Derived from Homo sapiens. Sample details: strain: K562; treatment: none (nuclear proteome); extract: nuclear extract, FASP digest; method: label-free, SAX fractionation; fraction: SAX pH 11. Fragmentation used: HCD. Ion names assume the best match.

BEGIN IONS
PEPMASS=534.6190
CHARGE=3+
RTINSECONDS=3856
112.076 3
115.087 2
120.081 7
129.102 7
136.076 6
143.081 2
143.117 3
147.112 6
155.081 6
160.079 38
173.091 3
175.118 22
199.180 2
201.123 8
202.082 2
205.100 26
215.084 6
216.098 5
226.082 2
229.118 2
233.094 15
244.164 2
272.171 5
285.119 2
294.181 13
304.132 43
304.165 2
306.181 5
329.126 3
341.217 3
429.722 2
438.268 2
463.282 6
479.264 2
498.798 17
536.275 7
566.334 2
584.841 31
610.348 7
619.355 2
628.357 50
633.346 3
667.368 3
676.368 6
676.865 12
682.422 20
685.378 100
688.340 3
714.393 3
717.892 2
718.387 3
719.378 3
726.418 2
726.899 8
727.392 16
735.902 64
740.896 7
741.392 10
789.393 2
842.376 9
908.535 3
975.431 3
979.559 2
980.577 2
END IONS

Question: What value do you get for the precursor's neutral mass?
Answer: In daltons, 1600.835, from (m/z − 1.00728) × 3.

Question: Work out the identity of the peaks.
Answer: 175.118 (y1 +R), 682.422 (y6), 463.282 (y8^2 +SR), 498.798 (y9^2 +A), 584.841 (y11^2 +TA), 628.357 (y12^2 +S), 685.378 (y13^2 +N), 735.902 (y14^2 +T), 233.094 (b2 +MT), 908.535 (y8-NH3), 979.559 (y9-NH3), 619.355 (y12-H2O^2), 676.368 (y13-H2O^2), 676.865 (y13-NH3^2), 726.899 (y14-H2O^2), 727.392 (y14-NH3^2), 215.084 (b2-H2O), 329.126 (b3-H2O), 205.100 (a2), 115.087 (int. AA-CO), 143.081 (int. AA), 155.081 (int. TA-H2O), 173.091 (int. TA), 201.123 (int. VT), 202.082 (int. NS), 216.098 (int. TN), 294.181 (int. PPV)

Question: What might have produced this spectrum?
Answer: MTNSTAASRPPVTLR
Estimated confidence: 99%